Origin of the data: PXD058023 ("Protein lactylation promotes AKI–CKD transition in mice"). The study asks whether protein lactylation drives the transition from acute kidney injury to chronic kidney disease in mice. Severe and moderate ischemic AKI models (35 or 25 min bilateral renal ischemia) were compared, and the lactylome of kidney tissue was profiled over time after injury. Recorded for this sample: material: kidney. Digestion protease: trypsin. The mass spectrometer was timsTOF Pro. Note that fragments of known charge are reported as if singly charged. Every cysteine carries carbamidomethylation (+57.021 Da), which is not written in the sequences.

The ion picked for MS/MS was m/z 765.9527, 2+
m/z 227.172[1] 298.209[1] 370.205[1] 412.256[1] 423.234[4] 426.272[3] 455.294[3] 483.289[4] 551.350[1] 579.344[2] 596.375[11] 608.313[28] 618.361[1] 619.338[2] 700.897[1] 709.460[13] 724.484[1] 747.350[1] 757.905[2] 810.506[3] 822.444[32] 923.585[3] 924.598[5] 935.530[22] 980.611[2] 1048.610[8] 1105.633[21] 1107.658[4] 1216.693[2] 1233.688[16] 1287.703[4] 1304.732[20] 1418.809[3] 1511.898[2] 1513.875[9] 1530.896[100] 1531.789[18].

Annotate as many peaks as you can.
423.234 [y3 +TFR]; 608.313 [y5 +GQ]; 822.444 [y6 +K(hib)]; 935.530 [y7 +I]; 1048.610 [y8 +L]; 1105.633 [y9 +G]; 1233.688 [y10 +Q]; 1304.732 [y11 +A]; 227.172 [b2 +LL]; 298.209 [b3 +A]; 426.272 [b4 +Q]; 483.289 [b5 +G]; 596.375 [b6 +L]; 709.460 [b7 +I]; 923.585 [b8 +K(hib)]; 980.611 [b9 +G]; 1287.703 [y11-NH3]; 700.897 [y12-NH3^2]; 579.344 [b6-NH3]; 455.294 [a5]; 1530.896 [precursor]; 370.205 [LAQG internal]; 412.256 [QGLI internal]

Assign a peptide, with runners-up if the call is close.
LLAQGLIK(hib)GQTFR
Assignment confidence: highly likely

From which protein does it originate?
Probable leucine--tRNA ligase, mitochondrial (Lars2, Q8VDC0), residues 592 to 604.

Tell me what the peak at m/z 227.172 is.
The signal at m/z 227.172 corresponds to b2, namely the first 2 residues (LL), charge 1+.